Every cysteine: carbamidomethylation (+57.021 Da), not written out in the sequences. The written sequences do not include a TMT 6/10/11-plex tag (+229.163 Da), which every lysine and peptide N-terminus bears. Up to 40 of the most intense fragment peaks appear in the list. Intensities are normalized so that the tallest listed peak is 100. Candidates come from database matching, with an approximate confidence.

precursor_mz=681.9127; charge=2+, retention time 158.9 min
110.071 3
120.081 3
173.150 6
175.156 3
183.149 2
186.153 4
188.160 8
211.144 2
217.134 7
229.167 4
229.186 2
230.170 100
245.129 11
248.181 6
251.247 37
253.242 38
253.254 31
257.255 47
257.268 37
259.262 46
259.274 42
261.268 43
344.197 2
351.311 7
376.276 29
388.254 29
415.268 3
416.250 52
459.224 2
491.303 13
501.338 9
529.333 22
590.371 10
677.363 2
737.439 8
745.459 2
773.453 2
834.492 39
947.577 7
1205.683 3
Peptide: WLPFVDK
Chance of being right: 0.99
Explained intensity: 46%; Order not fixed by the main ion series: none
Peak annotations:
120.081 Imm-F
230.170 intact tag
344.197 internal PFV
376.276 y1
388.254 a1
416.250 b1
459.224 internal PFVD
491.303 y2
501.338 a2
529.333 b2
590.371 y3
737.439 y4
745.459 a4
773.453 b4
834.492 y5
947.577 y6

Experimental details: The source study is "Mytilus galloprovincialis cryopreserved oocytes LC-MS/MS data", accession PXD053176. The sample was prepared from Mytilus galloprovincialis. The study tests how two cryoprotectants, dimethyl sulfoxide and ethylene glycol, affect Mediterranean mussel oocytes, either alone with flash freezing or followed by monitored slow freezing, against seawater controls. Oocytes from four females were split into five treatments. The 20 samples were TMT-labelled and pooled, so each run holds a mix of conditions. Experimental condition: material: oocytes; multiplexed conditions: seawater control, DMSO 1.5 M, ethylene glycol 1.5 M, each cryoprotectant with flash freezing or monitored slow freezing; fraction: 8. Enzymatic digestion was performed using trypsin. Source instrument: LTQ Orbitrap Elite.